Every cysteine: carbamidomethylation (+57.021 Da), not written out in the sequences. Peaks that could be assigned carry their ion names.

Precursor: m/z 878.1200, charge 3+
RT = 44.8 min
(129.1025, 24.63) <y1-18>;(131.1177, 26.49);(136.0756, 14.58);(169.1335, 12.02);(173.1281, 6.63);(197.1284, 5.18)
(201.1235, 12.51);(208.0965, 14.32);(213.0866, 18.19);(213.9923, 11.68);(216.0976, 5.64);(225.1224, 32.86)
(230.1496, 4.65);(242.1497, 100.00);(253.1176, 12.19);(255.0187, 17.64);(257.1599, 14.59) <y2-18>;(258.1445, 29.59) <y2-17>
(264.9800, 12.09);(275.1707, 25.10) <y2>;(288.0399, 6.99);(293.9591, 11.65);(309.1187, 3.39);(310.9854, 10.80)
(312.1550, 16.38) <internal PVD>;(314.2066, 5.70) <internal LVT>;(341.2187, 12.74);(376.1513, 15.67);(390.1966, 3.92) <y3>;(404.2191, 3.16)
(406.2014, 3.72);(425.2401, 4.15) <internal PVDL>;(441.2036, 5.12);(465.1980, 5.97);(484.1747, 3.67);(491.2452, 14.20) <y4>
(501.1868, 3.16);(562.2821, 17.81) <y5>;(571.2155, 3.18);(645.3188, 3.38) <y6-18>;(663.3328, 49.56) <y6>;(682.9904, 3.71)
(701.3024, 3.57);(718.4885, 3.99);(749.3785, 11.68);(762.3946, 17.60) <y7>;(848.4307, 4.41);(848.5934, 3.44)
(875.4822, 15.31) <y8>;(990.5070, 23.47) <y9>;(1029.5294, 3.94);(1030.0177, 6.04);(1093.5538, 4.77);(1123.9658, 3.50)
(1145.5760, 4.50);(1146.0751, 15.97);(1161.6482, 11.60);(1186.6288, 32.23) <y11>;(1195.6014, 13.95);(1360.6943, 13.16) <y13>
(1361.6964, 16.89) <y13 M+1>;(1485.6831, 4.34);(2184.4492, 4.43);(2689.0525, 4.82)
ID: AIKNEMNVMLKSSPVDLVTATDQK (confidence 0.90)
Mods: none
Formula: C112H194N30O38S2
Explained intensity: 39%
Bonds covered: 10 of 23

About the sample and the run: Taxonomy: Homo sapiens. MS/MS fragmentation: HCD.